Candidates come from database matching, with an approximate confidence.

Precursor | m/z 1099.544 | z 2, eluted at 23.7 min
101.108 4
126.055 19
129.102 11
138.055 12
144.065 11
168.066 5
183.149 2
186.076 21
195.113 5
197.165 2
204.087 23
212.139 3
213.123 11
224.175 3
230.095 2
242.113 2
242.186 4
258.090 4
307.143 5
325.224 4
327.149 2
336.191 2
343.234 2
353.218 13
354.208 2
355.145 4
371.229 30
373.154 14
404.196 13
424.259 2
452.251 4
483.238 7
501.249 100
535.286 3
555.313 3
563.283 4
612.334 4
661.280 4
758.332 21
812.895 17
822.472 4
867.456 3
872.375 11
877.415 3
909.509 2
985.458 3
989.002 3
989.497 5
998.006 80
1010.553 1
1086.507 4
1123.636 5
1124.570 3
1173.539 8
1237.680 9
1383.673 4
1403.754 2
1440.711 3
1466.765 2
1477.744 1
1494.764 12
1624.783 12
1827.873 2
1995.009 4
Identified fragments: 307.143 y2 +C[Carbamidomethyl]K | 404.196 y3 +P | 501.249 y4 +P | 661.280 y5 +C[Carbamidomethyl] | 758.332 y6 +P | 872.375 y7 +N | 985.458 y8 +I | 1086.507 y9 +T | 1173.539 y10 +S | 1383.673 y12 +PI | 1624.783 y15 +PSG | 812.895 y15^2+ | 877.415 y16^2+ +E | 242.186 b2 +KL | 371.229 b3 +E | 555.313 b5 +PS | 612.334 b6 +G | 822.472 b8 +PI | 909.509 b9 +S | 1010.553 b10 +T | 1123.636 b11 +I | 1237.680 b12 +N | 1494.764 b14 +PC[Carbamidomethyl] | 129.102 y1-18 | 483.238 y4-18 | 224.175 b2-18 | 353.218 b3-18 | 1477.744 b14-17 | 101.108 a1 | 343.234 a3 | 1466.765 a14 | 138.055 ox HexNAc fragment | 144.065 ox HexNAc fragment | 168.066 ox HexNAc-2H2O | 186.076 ox HexNAc-H2O | 204.087 ox HexNAc | 998.006 Y0^2+ | 1995.009 Y0 | 195.113 internal PP | 230.095 internal PC[Carbamidomethyl]-28 | 242.113 internal PSG | 258.090 internal PC[Carbamidomethyl] | 355.145 internal PC[Carbamidomethyl]P | 452.251 internal PSGPI
Best hit: KLEPSGPISTINPC[Carbamidomethyl]PPC[Carbamidomethyl]K plus O-linked sugar of composition HexNAc1 (+203.079 Da), site not determined
ID confidence: 0.90
Alternatives: none close
Precursor neutral mass: 2197.073 Da

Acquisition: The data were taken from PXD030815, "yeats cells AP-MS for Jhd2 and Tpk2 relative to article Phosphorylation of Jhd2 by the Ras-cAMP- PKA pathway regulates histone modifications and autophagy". The origin of the sample is Saccharomyces cerevisiae. Experimental condition: material: affinity-purified protein complexes from cell lysate; medium: YPD rich medium; time: grown to OD600 1.0; extract: anti-FLAG or IgG bead affinity purification, on-bead trypsin digest. Peptides were produced with trypsin as the protease. Tandem mass spectra were obtained on Q Exactive HF by means of HCD fragmentation.